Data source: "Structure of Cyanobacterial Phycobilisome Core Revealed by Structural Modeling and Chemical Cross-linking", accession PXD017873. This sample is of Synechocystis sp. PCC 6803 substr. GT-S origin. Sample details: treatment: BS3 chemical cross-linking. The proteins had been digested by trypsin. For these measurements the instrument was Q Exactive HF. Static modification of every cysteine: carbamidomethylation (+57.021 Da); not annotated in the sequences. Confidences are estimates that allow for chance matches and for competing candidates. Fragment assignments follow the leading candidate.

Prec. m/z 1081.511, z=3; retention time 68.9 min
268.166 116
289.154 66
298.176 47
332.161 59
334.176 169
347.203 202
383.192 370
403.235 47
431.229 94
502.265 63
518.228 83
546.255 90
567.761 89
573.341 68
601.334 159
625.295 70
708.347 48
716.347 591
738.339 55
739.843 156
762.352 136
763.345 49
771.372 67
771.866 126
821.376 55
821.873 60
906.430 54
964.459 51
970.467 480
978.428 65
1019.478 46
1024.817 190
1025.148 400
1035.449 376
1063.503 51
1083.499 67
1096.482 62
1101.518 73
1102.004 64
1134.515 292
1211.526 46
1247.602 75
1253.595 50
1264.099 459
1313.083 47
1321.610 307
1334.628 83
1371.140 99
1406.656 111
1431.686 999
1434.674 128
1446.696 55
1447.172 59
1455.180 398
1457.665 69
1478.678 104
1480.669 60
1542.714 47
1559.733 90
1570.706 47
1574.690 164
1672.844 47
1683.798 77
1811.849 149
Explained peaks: 347.203: y3; 625.295: y5; 762.352: y6; 978.428: y8; 1035.449: y9; 518.228: y9++; 1134.515: y10; 567.761: y10++; 1247.602: y11; 1334.628: y12; 1431.686: y13; 1559.733: y14; 1264.099: y23++; 1321.610: y24++; 1371.140: y25++; 1406.656: y26++; 1455.180: y27++; 1024.817: y28+++; 334.176: b3; 431.229: b4; 502.265: b5; 601.334: b6; 1063.503: b10; 1570.706: b15; 1683.798: b16; 1811.849: b17; 1542.714: y14-NH3; 771.372: y14-H2O++; 771.866: y14-NH3++; 1313.083: y24-NH3++; 403.235: a4; 573.341: a6; 268.166: internal PAV; 298.176: internal PSI; 332.161: internal YPA; 383.192: internal PAVD; 1025.148: y28+++ 13C
Rank 1: GIYPAVDPLDSTSTMLQPSIVGSEHYDTAR plus a sodium ion in place of a proton (+21.982 Da), site not determined
Chance of being right: 90%
Source protein: ATP synthase subunit beta (atpD, P26527)
Species: Synechocystis sp.